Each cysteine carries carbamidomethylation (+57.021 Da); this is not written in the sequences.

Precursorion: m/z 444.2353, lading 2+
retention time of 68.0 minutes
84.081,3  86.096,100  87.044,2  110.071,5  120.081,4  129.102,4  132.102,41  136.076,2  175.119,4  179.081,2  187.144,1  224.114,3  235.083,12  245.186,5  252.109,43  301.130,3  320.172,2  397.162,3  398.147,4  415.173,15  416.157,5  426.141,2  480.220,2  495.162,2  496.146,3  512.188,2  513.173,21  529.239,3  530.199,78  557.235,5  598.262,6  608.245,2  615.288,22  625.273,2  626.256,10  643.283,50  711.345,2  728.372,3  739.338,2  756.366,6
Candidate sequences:
1. NHYDLLL (99%)
PTMs: none; Calculated monoisotopic mass: 886.4549 Da; Precursor error: +1.3 ppm; Bond coverage: 5 of 6; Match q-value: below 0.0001; Precursor neutral mass: 886.456 Da
Annotation: L/I immonium = 86.10; b(4) = 530.20; b(5) = 643.28; b(2) = 252.11; y(1) = 132.10; a(5) = 615.29; b(4)-NH3 = 513.17; b(3) = 415.17; b(2)-NH3 = 235.08; b(5)-NH3 = 626.26; b(6) = 756.37; y(2) = 245.19; H immonium = 110.07; int HYD = 416.16; b(3)-NH3 = 398.15; a(6) = 728.37; int HYDL = 529.24; a(2) = 224.11; int HY = 301.13; b(3)-H2O = 397.16; Y immonium = 136.08; b(4)-H2O = 512.19; b(6)-NH3 = 739.34; b(5)-H2O = 625.27

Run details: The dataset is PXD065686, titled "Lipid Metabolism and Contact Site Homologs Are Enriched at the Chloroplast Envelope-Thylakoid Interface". Taxon: Lathyrus oleraceus. The sample: material: chloroplast membrane fraction; extract: sucrose gradient membrane fraction, in-gel tryptic digest. The protein sample was treated with trypsin for digestion. The measurements were made on Orbitrap Eclipse.